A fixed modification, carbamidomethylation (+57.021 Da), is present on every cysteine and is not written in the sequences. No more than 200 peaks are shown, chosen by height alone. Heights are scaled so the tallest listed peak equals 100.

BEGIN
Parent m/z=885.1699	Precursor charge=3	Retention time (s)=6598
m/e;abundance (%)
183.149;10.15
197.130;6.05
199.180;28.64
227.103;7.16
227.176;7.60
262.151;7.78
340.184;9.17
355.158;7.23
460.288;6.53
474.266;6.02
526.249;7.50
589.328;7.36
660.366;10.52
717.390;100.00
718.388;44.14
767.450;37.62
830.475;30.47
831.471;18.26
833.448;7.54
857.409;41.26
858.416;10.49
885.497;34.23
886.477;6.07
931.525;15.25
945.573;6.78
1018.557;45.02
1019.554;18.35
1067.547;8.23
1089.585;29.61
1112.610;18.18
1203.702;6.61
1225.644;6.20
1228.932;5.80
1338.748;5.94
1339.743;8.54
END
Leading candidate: ILPQELHLPAPEILASTLGAEVVSR [probable, 90%]
Elemental formula: C120H201N31O36 | Intensity explained: 61% | Bonds covered: 11 of 24 | Stretches of unproven order: P3-E12, S24-R25
Fragment matches: 199.180 is a2, 227.103 is internal PE, 227.176 is b2, 262.151 is y2, 340.184 is internal PEI, 460.288 is y4, 589.328 is y5, 660.366 is y6, 717.390 is y7, 718.388 is internal PQELHL, 830.475 is y8, 931.525 is y9, 1018.557 is y10, 1019.554 is y10 isotope, 1089.585 is y11, 1338.748 is b12, 1339.743 is b12 isotope

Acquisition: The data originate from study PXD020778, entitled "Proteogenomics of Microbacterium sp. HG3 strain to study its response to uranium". The sample was obtained from Microbacterium sp. Sample details: strain: HG3. The peptides come from proteins digested with trypsin. Run on Q Exactive HF.